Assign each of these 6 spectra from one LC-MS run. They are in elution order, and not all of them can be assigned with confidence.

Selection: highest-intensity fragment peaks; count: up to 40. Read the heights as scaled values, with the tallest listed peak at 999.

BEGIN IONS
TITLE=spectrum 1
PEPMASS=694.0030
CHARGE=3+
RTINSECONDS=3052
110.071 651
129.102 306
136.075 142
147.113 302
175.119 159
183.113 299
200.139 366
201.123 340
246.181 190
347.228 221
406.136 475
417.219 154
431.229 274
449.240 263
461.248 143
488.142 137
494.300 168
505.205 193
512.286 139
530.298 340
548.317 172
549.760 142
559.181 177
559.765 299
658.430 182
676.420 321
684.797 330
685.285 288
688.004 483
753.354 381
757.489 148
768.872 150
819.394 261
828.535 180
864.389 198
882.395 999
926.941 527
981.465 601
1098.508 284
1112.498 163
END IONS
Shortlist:
1. QVSQTTLSHPQYEESFAK, fairly confident
Residues whose order the peaks leave open: Q1-V2, S3-Q4, T6-H9, P10-S15, F16-A17
Peaks accounted for:
y1 147.113
y3^2+ 183.113
y9 1098.508
y9^2+ 549.760
y13^2+ 768.872
y14^2+ 819.394
y16^2+ 926.941
y1-H2O 129.102
y2-NH3 201.123
a2 200.139
precursor-H2O^3+ 688.004
imm H 110.071
imm Y 136.075

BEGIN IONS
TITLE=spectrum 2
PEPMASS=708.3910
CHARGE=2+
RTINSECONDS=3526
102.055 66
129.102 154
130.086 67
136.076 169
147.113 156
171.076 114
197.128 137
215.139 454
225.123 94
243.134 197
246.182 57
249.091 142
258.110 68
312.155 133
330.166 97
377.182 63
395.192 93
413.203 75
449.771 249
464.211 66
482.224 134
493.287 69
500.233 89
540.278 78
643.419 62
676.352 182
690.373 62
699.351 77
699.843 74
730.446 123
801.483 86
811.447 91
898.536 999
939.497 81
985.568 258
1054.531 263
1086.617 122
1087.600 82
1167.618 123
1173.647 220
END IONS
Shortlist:
1. ELSTSPASGNIIVK, confident
Residues whose order the peaks leave open: E1-L2, G9-I12
Peaks accounted for:
y1 147.113
y2 246.182
y6 643.419
y7 730.446
y8 801.483
y9 898.536
y9^2+ 449.771
y10 985.568
y10^2+ 493.287
y11 1086.617
y12 1173.647
b2 243.134
b3 330.166
y1-H2O 129.102
y1-NH3 130.086
b2-H2O 225.123
b3-H2O 312.155
b4-H2O 413.203
b5-H2O 500.233
a1 102.055
a2 215.139
int. PASGNI 540.278

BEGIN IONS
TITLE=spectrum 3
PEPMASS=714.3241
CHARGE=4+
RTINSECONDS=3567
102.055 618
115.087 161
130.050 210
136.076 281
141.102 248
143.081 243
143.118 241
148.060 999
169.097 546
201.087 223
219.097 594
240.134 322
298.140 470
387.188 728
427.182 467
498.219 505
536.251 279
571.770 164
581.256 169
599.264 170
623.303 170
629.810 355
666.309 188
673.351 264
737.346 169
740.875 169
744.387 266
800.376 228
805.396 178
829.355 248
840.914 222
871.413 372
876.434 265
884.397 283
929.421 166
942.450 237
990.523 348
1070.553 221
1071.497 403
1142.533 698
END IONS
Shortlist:
1. AAEEAEKAAAEAPAEEATETPAEEAPAAE, fairly confident
Protein's organism: Bacteroides intestinalis
Residues whose order the peaks leave open: E3-A8, P13-T20, P21-A25, P26-A27
Peaks accounted for:
y1 148.060
y2 219.097
y4 387.188
y9 884.397
b2 143.081
b8 800.376
b9 871.413
b10 942.450
b11 1071.497
b11^2+ 536.251
b12 1142.533
b12^2+ 571.770
y1-H2O 130.050
y2-H2O 201.087
a2 115.087
int. AP-CO 141.102
int. AP 169.097
int. APA 240.134
int. EAP 298.140
int. PAEE 427.182
int. PAEEA 498.219
int. PAEEAT 599.264
imm E 102.055

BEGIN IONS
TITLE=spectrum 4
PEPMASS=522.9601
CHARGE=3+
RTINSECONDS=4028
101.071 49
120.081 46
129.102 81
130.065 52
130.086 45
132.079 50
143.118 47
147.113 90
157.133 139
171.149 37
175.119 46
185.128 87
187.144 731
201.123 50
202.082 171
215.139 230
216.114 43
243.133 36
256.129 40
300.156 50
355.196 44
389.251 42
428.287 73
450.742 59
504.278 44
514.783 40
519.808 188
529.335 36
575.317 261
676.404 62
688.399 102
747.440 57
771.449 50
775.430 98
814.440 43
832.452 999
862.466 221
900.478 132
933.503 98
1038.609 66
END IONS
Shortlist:
1. SNVVEPGIFHQVIK, fairly confident
Residues whose order the peaks leave open: S1-N2, V3-E5, P6-I8, F9-I13
Peaks accounted for:
y1 147.113
y6 771.449
y9 1038.609
y9^2+ 519.808
b2 202.082
y1-H2O 129.102
y1-NH3 130.086
imm Q 101.071
imm F 120.081

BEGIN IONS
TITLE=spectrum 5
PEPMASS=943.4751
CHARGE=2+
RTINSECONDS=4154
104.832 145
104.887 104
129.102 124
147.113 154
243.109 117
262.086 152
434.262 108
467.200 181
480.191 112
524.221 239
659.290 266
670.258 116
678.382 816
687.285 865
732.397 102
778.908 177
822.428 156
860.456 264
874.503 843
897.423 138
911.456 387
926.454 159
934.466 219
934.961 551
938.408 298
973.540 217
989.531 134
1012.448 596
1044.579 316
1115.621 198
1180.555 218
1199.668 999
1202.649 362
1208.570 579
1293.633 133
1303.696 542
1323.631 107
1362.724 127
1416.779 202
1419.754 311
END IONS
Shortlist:
1. NQSHGYPIDPVPFTSVK, confident
Residues whose order the peaks leave open: N1-Q2, P7-I8, P10-V11, P12-F13, T14-V16
Peaks accounted for:
y1 147.113
y4 434.262
y6 678.382
y8 874.503
y9 989.531
y11 1199.668
y12 1362.724
y13 1419.754
y14^2+ 778.908
y15^2+ 822.428
b2 243.109
b4 467.200
b5 524.221
b6 687.285
b8 897.423
b9 1012.448
b11 1208.570
y1-H2O 129.102
b6-NH3 670.258
a6 659.290
precursor-H2O^2+ 934.466
precursor-NH3^2+ 934.961
Probable second peptide in the scan: LAANTLTSAAIQTNQITR/2 at m/z 944.02, with y6 732.397, y7 860.456, y8 973.540, y9 1044.579, y10 1115.621, y11 1202.649, y12 1303.696, y13 1416.779

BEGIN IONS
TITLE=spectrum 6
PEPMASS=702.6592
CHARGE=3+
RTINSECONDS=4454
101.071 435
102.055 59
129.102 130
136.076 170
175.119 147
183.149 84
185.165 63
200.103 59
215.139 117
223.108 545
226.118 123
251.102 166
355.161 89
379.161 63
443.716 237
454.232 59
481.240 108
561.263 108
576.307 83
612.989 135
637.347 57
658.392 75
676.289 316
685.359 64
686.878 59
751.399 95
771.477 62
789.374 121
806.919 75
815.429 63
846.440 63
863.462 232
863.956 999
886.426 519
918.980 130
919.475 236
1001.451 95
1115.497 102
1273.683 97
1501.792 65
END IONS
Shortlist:
1. ELANAYSELNDPLDQEER, tentative
2. ELANAYSELNDPIDQEER, tentative
Mass alone cannot separate the I and L versions.
Peaks accounted for (best match):
y1 175.119
y4 561.263
y5 676.289
y6 789.374
y7 886.426
y7^2+ 443.716
y8 1001.451
y9 1115.497
b5-H2O 481.240
a1 102.055
a2 215.139
int. PLDQ 454.232
imm Q 101.071
imm Y 136.076

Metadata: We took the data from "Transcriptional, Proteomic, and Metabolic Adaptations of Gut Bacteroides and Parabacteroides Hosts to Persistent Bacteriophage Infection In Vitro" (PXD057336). Digestion enzyme: trypsin. The instrument was Orbitrap Exploris 480, and the fragmentation method was HCD.